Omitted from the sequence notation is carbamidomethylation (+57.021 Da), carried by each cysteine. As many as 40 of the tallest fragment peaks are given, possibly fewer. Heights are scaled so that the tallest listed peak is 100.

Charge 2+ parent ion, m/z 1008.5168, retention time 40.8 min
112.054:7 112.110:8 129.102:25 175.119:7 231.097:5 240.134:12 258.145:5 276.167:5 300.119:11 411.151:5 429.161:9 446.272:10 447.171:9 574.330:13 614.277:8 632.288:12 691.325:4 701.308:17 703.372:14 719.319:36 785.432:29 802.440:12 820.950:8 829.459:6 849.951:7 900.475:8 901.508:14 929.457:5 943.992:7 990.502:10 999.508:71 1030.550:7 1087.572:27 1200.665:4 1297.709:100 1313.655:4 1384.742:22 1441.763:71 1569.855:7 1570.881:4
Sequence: ESTEKGSPLGEVVEQGITR
Est. probability: 99%
Other candidates: none found
Modified residues: none; Mass error: +1.0 ppm; Intensity explained: 88%; Cleavages seen: 17 of 18
Matched peaks: {"y12": 1297.709, "y14": 1441.763, "prec-H2O²⁺": 999.508, "b7": 719.319, "y15²⁺": 785.432, "y10": 1087.572, "y13": 1384.742, "b7-H2O": 701.308, "y6": 703.372, "y8": 901.508, "y5": 574.330, "b6": 632.288, "y7": 802.440, "internal-EK-H2O": 240.134, "b3-H2O": 300.119, "y4": 446.272, "b4": 447.171, "b4-H2O": 429.161, "y17²⁺": 900.475, "b6-H2O": 614.277, "y1": 175.119, "y16²⁺": 849.951, "y18²⁺": 943.992, "y9": 1030.550, "y15": 1569.855, "y2": 276.167, "b9": 929.457, "internal-EK": 258.145, "internal-TE": 231.097, "y11": 1200.665, "a7": 691.325, "b13": 1313.655}

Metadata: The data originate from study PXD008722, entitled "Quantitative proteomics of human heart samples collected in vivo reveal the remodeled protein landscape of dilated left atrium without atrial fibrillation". This one is from Homo sapiens. Recorded for this sample: material: right atrium biopsy; clinical group: mitral valve regurgitation; fraction: 1. Proteins were cut into peptides with trypsin. Fragmentation by HCD; spectra measured on Q Exactive.